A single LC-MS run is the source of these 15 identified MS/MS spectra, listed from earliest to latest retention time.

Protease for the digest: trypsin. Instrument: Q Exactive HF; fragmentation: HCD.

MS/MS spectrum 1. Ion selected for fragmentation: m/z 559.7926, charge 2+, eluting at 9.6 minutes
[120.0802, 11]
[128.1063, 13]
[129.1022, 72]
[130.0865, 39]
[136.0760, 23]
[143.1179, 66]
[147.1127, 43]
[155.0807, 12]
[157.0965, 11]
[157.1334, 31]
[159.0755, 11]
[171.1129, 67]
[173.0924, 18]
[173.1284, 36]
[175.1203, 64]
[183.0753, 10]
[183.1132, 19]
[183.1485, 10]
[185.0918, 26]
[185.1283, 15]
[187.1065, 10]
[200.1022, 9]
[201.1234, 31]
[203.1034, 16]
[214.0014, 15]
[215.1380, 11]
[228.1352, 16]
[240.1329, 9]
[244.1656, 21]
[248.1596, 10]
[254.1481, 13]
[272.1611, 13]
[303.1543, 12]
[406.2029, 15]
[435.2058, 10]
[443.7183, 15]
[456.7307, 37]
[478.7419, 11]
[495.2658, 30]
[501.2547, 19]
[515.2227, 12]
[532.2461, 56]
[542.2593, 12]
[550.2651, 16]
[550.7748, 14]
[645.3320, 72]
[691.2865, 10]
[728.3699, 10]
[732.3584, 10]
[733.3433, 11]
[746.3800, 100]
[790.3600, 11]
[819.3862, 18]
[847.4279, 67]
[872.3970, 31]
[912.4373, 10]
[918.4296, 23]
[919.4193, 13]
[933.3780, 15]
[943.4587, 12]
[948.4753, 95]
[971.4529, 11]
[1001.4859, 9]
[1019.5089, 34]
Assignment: VATTTLNNER (secure)
Bond coverage: 7 of 9
Peak annotations: a2 at 143.1179; int(AT-H2O) at 155.0807; b2 at 171.1129; int(AT) at 173.0924; y1 at 175.1203; int(TT-H2O) at 185.0918; int(TT) at 203.1034; int(TL) at 215.1380; int(LN) at 228.1352; a3 at 244.1656; b3-H2O at 254.1481; b3 at 272.1611; y9-H2O²⁺ at 501.2547; y4-NH3 at 515.2227; y4 at 532.2461; y5 at 645.3320; y6-H2O at 728.3699; y6 at 746.3800; y7 at 847.4279; y8 at 948.4753; y9 at 1019.5089

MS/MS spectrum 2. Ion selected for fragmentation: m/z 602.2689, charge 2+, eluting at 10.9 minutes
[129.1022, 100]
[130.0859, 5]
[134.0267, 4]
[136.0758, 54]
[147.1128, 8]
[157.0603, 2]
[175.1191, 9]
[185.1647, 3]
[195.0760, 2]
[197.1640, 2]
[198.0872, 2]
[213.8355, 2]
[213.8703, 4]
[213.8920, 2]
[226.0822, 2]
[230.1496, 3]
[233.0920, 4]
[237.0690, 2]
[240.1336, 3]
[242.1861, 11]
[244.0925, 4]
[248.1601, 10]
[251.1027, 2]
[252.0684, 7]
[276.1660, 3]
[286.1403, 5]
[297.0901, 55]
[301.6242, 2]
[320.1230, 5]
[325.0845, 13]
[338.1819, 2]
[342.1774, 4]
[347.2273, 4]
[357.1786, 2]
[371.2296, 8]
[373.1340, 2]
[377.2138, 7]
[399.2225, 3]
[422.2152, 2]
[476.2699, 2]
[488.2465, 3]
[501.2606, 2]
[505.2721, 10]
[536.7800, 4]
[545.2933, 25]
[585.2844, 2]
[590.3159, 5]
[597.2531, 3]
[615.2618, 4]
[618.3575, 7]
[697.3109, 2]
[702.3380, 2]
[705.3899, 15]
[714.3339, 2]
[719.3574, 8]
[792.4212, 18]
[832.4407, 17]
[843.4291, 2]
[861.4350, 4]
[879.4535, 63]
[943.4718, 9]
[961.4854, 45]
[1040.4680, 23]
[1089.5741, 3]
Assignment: YC[+58.0055]SSSLQTTR (probable)
Peak annotations: Y immonium at 136.0758; y1 at 175.1191; y2 at 276.1660; a2 at 297.0901; b2 at 325.0845; y3 at 377.2138; y4-NH3 at 488.2465; y4 at 505.2721; y5 at 618.3575; y6 at 705.3899; y7 at 792.4212; y8-H2O at 861.4350; y8 at 879.4535; y9 at 1040.4680

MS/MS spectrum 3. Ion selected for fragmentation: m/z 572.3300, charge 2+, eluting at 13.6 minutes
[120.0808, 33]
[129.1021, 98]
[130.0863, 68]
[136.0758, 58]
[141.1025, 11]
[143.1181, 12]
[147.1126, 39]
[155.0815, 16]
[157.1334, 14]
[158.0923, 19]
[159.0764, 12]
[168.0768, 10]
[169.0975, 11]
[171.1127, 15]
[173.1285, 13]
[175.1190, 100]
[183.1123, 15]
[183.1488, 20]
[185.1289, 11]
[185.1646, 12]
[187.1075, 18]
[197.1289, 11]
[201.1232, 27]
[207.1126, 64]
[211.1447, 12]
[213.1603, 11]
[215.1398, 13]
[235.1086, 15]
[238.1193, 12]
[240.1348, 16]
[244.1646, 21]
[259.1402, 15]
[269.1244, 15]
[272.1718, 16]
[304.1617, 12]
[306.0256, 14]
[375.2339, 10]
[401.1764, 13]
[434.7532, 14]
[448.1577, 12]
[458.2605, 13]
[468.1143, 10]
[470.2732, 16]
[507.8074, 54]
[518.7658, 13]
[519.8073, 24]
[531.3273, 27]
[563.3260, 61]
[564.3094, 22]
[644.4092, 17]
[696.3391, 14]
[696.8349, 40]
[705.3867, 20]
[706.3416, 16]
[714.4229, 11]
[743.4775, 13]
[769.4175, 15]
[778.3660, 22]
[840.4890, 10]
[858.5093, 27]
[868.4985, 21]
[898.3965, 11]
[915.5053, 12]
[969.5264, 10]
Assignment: ERDVIGVVTR (secure)
Bond coverage: 8 of 9
Peak annotations: y1-NH3 at 158.0923; y1 at 175.1190; y2-NH3 at 259.1402; b2-NH3 at 269.1244; y3 at 375.2339; b3 at 401.1764; b8²⁺ at 434.7532; y9²⁺ at 507.8074; y5 at 531.3273; precursor-H2O²⁺ at 563.3260; y6 at 644.4092; y7 at 743.4775; b7 at 769.4175; y8-H2O at 840.4890; y8 at 858.5093; b8 at 868.4985; b9 at 969.5264

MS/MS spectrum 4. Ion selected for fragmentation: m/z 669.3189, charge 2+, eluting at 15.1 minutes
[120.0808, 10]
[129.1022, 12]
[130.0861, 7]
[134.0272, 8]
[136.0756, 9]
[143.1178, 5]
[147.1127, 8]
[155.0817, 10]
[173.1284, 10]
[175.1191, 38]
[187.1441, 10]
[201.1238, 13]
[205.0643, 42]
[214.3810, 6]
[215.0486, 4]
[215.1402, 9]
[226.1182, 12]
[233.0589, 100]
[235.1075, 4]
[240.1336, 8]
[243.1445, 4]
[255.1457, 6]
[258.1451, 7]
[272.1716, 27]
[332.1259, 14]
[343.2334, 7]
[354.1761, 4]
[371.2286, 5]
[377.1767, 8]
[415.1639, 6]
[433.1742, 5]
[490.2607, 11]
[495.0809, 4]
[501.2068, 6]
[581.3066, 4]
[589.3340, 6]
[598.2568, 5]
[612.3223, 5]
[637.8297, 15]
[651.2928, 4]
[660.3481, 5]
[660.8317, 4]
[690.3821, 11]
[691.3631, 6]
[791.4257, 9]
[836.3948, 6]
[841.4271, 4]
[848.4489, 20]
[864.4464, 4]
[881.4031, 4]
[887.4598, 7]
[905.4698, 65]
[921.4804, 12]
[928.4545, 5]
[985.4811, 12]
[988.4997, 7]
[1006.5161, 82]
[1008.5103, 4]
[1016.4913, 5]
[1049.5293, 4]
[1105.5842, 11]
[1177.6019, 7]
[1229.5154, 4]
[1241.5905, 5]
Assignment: C[+58.0055]AVTGGTTVLSDR (probable)
Peak annotations: a1 at 134.0272; int(VT-CO) at 173.1284; y1 at 175.1191; int(VT) at 201.1238; a2 at 205.0643; b2-H2O at 215.0486; b2 at 233.0589; int(VTG-H2O) at 240.1336; int(VTG) at 258.1451; b3 at 332.1259; y3 at 377.1767; b4-H2O at 415.1639; b4 at 433.1742; y4 at 490.2607; y5 at 589.3340; y6 at 690.3821; y7 at 791.4257; y8 at 848.4489; y9-H2O at 887.4598; y9 at 905.4698; y10-H2O at 988.4997; y10 at 1006.5161; y11 at 1105.5842

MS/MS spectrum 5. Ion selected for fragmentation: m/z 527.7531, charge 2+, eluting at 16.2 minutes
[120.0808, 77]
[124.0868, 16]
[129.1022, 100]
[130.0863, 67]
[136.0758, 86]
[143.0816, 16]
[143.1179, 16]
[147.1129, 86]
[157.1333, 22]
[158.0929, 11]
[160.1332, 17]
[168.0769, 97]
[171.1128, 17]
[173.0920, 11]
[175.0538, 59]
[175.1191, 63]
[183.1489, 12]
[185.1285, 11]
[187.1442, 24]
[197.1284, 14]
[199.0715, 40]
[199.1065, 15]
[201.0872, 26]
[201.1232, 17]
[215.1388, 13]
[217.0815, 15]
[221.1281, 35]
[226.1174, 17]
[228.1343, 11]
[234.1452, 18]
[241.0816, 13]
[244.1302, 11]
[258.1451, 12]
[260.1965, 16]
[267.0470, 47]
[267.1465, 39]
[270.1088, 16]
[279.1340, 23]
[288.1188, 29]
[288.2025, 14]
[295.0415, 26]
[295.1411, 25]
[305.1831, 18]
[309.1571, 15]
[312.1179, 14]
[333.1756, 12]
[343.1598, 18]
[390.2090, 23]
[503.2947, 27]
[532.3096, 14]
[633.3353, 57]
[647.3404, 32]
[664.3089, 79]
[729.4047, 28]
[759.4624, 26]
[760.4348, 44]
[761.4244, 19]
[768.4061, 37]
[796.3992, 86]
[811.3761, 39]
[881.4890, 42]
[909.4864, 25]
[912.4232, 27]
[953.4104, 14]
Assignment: AATFC[+58.0055]LSQR (probable)
Peak annotations: F immonium at 120.0808; b2 at 143.0816; y1-NH3 at 158.0929; y1 at 175.1191; b3-H2O at 226.1174; b3 at 244.1302; y3 at 390.2090; y4 at 503.2947; y5 at 664.3089; y6 at 811.3761; y7 at 912.4232

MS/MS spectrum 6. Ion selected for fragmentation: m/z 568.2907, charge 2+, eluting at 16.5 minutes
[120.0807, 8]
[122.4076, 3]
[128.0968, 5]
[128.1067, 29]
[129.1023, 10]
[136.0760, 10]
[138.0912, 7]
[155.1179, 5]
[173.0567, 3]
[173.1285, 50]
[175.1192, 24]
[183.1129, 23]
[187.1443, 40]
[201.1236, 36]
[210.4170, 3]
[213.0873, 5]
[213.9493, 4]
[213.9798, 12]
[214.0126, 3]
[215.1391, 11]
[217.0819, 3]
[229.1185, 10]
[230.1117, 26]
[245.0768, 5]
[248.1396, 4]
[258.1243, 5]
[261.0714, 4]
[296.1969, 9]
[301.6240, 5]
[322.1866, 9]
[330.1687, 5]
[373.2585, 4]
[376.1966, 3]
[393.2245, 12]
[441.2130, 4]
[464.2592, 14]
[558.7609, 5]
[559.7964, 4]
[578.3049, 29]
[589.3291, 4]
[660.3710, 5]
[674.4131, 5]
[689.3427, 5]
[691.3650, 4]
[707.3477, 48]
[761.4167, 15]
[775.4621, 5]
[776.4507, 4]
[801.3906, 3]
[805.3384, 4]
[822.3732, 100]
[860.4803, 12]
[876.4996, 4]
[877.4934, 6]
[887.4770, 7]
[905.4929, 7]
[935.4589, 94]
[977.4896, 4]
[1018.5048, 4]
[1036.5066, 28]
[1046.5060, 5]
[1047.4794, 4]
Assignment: VTLDENAAFR (secure)
Bond coverage: 9 of 9
Peak annotations: F immonium at 120.0807; a2 at 173.1285; y1 at 175.1192; b2-H2O at 183.1129; int(TL-CO) at 187.1443; b2 at 201.1236; int(TL) at 215.1391; int(DE-CO) at 217.0819; int(LD) at 229.1185; int(DE) at 245.0768; b3-H2O at 296.1969; y2 at 322.1866; int(TLD) at 330.1687; y3-NH3 at 376.1966; y3 at 393.2245; y4 at 464.2592; y5 at 578.3049; y6-H2O at 689.3427; y6 at 707.3477; y7 at 822.3732; y8 at 935.4589; y9-H2O at 1018.5048; y9 at 1036.5066

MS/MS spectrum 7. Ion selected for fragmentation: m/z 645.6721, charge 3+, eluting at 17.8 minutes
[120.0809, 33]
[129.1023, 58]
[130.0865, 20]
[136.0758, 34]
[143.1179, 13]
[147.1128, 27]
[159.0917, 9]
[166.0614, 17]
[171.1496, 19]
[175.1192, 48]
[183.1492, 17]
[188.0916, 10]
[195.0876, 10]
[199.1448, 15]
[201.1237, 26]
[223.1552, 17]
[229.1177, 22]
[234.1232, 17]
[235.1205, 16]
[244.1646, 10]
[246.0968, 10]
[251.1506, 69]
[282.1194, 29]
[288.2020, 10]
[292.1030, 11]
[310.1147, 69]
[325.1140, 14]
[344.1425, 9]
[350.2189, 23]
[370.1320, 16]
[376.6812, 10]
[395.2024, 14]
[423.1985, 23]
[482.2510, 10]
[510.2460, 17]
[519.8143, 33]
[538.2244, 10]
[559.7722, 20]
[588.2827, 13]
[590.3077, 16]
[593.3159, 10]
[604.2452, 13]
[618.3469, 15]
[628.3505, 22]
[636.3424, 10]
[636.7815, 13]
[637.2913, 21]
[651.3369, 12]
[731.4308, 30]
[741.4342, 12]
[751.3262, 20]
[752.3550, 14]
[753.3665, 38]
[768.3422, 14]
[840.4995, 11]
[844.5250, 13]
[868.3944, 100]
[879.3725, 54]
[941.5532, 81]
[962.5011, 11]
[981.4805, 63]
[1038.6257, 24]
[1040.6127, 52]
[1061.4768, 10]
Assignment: ESGNPHFQPPIIDDLKK (probable)
Bond coverage: 5 of 16
Peak annotations: F immonium at 120.0809; y1-H2O at 129.1023; y1-NH3 at 130.0865; y1 at 147.1128; b4-H2O at 370.1320; int(PHFQ) at 510.2460; y9²⁺ at 519.8143; b6-H2O at 604.2452; y5 at 618.3469; int(PPIIDD) at 651.3369; y6 at 731.4308; b7-H2O at 751.3262; y7 at 844.5250; b8-H2O at 879.3725; y9 at 1038.6257

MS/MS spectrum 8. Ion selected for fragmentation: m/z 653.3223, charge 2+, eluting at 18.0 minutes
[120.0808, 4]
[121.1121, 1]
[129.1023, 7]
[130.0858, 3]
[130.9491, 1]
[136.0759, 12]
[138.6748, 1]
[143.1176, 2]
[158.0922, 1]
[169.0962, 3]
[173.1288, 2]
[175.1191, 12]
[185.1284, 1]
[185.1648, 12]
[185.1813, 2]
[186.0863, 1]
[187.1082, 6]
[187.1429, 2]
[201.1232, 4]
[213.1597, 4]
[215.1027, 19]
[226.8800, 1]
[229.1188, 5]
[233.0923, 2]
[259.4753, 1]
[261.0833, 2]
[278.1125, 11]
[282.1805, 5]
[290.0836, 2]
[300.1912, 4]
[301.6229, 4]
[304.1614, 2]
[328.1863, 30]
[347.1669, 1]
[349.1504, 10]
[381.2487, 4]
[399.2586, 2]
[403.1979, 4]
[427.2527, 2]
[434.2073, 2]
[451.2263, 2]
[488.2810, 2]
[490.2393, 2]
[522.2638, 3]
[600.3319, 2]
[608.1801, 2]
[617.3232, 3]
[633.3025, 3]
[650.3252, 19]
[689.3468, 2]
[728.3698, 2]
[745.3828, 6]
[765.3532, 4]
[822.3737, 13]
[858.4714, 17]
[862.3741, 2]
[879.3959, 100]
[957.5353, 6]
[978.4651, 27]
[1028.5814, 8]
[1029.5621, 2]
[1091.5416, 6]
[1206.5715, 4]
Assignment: VDLVGGDQAFER (secure)
Bond coverage: 11 of 11
Peak annotations: F immonium at 120.0808; y1-NH3 at 158.0922; y1 at 175.1191; int(LV-CO) at 185.1648; a2 at 187.1082; int(DL-CO) at 201.1232; int(LV) at 213.1597; b2 at 215.1027; int(DL) at 229.1188; a3 at 300.1912; y2 at 304.1614; b3 at 328.1863; a4 at 399.2586; b4 at 427.2527; y3-NH3 at 434.2073; y3 at 451.2263; y4 at 522.2638; y5-NH3 at 633.3025; y5 at 650.3252; y6 at 765.3532; y7 at 822.3737; y8-NH3 at 862.3741; y8 at 879.3959; y9 at 978.4651; y10 at 1091.5416; y11 at 1206.5715

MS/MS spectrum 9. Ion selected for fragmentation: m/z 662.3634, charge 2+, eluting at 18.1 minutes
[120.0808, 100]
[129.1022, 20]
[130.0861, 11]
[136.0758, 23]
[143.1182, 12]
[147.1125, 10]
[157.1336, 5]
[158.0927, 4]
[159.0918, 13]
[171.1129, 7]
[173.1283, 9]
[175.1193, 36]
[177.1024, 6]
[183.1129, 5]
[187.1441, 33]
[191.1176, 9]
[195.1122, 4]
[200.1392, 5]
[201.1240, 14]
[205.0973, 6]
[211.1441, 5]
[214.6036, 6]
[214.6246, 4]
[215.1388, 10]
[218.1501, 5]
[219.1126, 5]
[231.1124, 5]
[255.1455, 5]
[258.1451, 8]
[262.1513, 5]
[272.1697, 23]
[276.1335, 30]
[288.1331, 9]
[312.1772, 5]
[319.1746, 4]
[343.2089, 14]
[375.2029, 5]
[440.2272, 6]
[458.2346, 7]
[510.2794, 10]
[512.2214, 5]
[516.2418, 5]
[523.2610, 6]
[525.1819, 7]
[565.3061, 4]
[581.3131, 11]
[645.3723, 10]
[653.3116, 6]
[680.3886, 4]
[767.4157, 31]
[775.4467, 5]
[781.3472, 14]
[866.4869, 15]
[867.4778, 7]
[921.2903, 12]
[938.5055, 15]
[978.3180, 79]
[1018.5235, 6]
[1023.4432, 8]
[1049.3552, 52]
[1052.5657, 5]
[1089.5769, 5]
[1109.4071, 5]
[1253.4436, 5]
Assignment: GITWVSVAPTHR (secure)
Bond coverage: 9 of 11
Peak annotations: a2 at 143.1182; y1-NH3 at 158.0927; W immonium at 159.0918; b2 at 171.1129; y1 at 175.1193; int(SVA) at 258.1451; y2 at 312.1772; y7-H2O²⁺ at 375.2029; b4-H2O at 440.2272; b4 at 458.2346; y4 at 510.2794; y5 at 581.3131; y6 at 680.3886; y7 at 767.4157; y8 at 866.4869; y9 at 1052.5657

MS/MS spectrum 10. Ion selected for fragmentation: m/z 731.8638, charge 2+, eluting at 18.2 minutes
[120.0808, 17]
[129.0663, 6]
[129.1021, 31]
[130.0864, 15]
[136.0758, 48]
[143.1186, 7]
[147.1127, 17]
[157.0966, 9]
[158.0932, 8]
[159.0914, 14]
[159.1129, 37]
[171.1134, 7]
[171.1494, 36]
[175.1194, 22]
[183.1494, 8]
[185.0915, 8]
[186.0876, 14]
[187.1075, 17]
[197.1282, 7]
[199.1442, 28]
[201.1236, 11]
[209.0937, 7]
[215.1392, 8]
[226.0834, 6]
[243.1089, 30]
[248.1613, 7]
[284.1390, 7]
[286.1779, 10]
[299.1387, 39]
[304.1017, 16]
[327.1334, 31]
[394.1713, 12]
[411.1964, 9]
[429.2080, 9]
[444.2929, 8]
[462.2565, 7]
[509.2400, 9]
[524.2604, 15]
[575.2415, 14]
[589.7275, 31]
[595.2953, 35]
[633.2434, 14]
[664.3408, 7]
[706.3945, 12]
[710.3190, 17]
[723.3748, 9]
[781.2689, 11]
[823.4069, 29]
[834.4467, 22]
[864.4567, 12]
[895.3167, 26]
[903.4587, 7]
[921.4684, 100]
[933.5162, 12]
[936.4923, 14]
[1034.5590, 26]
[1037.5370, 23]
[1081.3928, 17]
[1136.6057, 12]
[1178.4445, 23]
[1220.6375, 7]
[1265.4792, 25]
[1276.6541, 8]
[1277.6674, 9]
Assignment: NAGQDITVSFTPGR (probable)
Bond coverage: 5 of 13
Peak annotations: F immonium at 120.0808; a2 at 158.0932; y1 at 175.1194; b2 at 186.0876; b3-NH3 at 226.0834; b3 at 243.1089; y6 at 664.3408; y8 at 864.4567; y11 at 1220.6375; y12 at 1277.6674

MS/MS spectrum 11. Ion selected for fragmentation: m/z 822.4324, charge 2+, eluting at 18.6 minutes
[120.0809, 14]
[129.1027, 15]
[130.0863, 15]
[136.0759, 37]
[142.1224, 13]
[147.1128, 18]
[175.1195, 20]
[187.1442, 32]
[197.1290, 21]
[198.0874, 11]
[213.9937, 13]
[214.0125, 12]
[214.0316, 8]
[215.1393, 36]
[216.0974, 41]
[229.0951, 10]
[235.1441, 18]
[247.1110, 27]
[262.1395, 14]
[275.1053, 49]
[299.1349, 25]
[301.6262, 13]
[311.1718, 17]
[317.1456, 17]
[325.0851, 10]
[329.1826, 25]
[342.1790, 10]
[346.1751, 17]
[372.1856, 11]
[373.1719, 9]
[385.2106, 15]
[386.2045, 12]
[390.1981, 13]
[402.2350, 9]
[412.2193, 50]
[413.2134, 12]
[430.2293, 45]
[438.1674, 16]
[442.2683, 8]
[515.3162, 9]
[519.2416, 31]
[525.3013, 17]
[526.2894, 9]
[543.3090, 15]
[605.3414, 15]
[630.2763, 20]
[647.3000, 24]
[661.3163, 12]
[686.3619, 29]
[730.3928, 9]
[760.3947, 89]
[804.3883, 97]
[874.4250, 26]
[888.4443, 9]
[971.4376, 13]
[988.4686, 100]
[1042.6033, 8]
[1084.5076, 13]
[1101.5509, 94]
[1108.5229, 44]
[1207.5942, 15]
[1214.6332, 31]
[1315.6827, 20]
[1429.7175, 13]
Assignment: ITNTLINNLQEQDK (secure)
Bond coverage: 11 of 13
Peak annotations: y1-H2O at 129.1027; y1-NH3 at 130.0863; y1 at 147.1128; a2 at 187.1442; b2-H2O at 197.1290; int(TN-H2O) at 198.0874; b2 at 215.1393; int(TN) at 216.0974; int(NN) at 229.0951; y2 at 262.1395; int(TNT-H2O) at 299.1349; b3-H2O at 311.1718; int(TNT) at 317.1456; b3 at 329.1826; int(INN) at 342.1790; y3-H2O at 372.1856; y3-NH3 at 373.1719; y3 at 390.1981; a4 at 402.2350; b4-H2O at 412.2193; b4 at 430.2293; int(NTLI) at 442.2683; a5 at 515.3162; y4 at 519.2416; b5-H2O at 525.3013; b5-NH3 at 526.2894; b5 at 543.3090; y5-NH3 at 630.2763; y5 at 647.3000; y7 at 874.4250; y8-NH3 at 971.4376; y8 at 988.4686; y9 at 1101.5509; y10 at 1214.6332; y11 at 1315.6827; y12 at 1429.7175

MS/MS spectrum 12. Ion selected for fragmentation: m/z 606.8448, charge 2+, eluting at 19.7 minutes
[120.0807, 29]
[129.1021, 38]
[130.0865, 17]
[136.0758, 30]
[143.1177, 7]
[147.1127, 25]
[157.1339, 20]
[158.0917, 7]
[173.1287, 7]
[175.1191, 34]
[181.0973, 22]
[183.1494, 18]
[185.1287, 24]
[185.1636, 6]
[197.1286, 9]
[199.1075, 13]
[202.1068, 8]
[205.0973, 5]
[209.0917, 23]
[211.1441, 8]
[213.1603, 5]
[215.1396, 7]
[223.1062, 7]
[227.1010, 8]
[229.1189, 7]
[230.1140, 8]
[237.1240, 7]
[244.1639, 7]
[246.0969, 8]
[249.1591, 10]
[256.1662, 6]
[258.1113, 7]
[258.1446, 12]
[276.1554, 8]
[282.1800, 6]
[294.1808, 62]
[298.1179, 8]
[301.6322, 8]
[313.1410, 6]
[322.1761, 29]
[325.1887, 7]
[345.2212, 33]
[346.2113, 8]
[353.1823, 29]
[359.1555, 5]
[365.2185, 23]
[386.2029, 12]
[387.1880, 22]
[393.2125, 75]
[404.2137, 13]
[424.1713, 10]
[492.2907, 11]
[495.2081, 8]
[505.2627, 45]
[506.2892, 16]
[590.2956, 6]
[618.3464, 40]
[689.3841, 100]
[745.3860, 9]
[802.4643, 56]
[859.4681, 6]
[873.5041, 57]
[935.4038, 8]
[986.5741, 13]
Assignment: EPIALALTQEK (secure)
Bond coverage: 9 of 10
Peak annotations: y1-H2O at 129.1021; y1-NH3 at 130.0865; y1 at 147.1127; int(IA-CO) at 157.1339; int(PI-CO) at 183.1494; int(IA) at 185.1287; int(LT-H2O) at 197.1286; a2 at 199.1075; b2-H2O at 209.0917; int(PI) at 211.1441; int(LT) at 215.1396; b2 at 227.1010; int(TQ) at 230.1140; int(ALA) at 256.1662; y2-H2O at 258.1446; y2 at 276.1554; int(PIA) at 282.1800; b3-H2O at 322.1761; int(TQE) at 359.1555; y3-H2O at 386.2029; y3-NH3 at 387.1880; b4-H2O at 393.2125; y3 at 404.2137; y4 at 505.2627; y5 at 618.3464; y6 at 689.3841; y7 at 802.4643; y8 at 873.5041

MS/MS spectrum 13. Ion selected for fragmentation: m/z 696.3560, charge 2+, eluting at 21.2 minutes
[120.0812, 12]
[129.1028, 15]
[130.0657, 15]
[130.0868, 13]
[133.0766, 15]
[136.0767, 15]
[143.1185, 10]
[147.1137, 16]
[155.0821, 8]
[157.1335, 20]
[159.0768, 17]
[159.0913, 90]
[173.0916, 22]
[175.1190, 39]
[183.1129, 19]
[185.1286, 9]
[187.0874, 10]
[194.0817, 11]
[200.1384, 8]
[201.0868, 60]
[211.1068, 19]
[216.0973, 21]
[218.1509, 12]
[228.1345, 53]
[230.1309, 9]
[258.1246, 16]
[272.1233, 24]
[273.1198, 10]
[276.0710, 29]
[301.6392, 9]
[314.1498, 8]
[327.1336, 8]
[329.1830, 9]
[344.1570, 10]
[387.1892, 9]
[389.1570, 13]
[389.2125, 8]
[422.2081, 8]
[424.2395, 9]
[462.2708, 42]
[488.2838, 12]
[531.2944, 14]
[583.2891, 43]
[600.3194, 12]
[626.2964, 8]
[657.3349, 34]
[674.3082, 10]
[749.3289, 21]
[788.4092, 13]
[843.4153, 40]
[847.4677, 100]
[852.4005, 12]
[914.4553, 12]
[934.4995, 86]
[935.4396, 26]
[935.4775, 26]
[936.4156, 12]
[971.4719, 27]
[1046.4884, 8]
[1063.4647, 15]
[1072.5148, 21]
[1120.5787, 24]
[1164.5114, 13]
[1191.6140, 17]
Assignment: AEAWSPYVVVDR (probable)
Bond coverage: 7 of 11
Peak annotations: Y immonium at 136.0767; W immonium at 159.0913; a2 at 173.0916; y1 at 175.1190; b2 at 201.0868; b3 at 272.1233; y2-NH3 at 273.1198; y3 at 389.2125; y7²⁺ at 424.2395; y4 at 488.2838; y7 at 847.4677; y8 at 934.4995; y9 at 1120.5787; y10 at 1191.6140

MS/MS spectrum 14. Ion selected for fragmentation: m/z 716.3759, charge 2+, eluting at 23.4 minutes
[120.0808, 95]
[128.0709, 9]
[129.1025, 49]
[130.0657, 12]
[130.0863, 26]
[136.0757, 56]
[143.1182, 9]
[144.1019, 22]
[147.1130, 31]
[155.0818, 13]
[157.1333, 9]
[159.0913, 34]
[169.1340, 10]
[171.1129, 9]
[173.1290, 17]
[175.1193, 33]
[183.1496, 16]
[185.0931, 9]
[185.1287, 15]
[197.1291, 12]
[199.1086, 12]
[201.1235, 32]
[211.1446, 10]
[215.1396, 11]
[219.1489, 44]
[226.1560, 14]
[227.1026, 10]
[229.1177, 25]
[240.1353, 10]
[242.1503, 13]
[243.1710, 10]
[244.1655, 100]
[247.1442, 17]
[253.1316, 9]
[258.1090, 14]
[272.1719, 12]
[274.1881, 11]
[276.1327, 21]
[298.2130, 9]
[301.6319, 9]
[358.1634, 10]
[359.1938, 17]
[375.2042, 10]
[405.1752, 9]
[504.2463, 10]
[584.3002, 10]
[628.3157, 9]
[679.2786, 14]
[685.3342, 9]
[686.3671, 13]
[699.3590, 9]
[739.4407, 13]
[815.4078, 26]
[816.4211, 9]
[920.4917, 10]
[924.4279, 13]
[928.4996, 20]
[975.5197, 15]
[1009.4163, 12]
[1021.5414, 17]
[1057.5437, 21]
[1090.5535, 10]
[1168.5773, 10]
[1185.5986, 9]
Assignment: VFQEIEDIVDPK (secure)
Bond coverage: 8 of 11
Peak annotations: F immonium at 120.0808; y1-H2O at 129.1025; y1-NH3 at 130.0863; y1 at 147.1130; a2 at 219.1489; y2-H2O at 226.1560; y2 at 244.1655; b2 at 247.1442; int(IED) at 358.1634; y3 at 359.1938; b3 at 375.2042; int(FQE) at 405.1752; b4 at 504.2463; y10-H2O²⁺ at 584.3002; y6 at 686.3671; y7 at 815.4078; y8 at 928.4996; y9 at 1057.5437; y10-NH3 at 1168.5773; y10 at 1185.5986

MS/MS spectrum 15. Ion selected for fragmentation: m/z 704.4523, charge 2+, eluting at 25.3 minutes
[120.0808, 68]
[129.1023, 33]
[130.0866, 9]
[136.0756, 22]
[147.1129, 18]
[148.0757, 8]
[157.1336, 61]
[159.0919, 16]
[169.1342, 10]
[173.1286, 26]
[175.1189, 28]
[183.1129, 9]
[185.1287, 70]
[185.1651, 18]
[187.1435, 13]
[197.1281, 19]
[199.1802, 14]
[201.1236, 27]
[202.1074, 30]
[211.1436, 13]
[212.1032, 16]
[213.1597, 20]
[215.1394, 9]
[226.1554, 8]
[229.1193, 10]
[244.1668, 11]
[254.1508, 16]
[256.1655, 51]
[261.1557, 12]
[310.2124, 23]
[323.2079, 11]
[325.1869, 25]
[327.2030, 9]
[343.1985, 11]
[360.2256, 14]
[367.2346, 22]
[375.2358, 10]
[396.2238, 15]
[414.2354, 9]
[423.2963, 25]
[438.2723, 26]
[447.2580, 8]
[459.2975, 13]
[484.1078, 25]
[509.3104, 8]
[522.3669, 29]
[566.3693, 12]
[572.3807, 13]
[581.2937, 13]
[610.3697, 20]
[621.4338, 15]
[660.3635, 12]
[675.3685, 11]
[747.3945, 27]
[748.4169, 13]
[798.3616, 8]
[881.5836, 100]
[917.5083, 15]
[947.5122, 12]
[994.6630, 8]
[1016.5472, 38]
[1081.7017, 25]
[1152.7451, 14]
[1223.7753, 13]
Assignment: ALAASLPVILVVNK (secure)
Bond coverage: 10 of 13
Peak annotations: y1-H2O at 129.1023; y1-NH3 at 130.0866; y1 at 147.1129; a2 at 157.1336; b2 at 185.1287; b3 at 256.1655; y2 at 261.1557; int(LPV) at 310.2124; b4 at 327.2030; y3-NH3 at 343.1985; y3 at 360.2256; b5-H2O at 396.2238; b5 at 414.2354; int(LPVI) at 423.2963; y4 at 459.2975; b6-H2O at 509.3104; int(PVILV) at 522.3669; y5 at 572.3807; int(PVILVV) at 621.4338; y8 at 881.5836; y9 at 994.6630; y10 at 1081.7017; y11 at 1152.7451; y12 at 1223.7753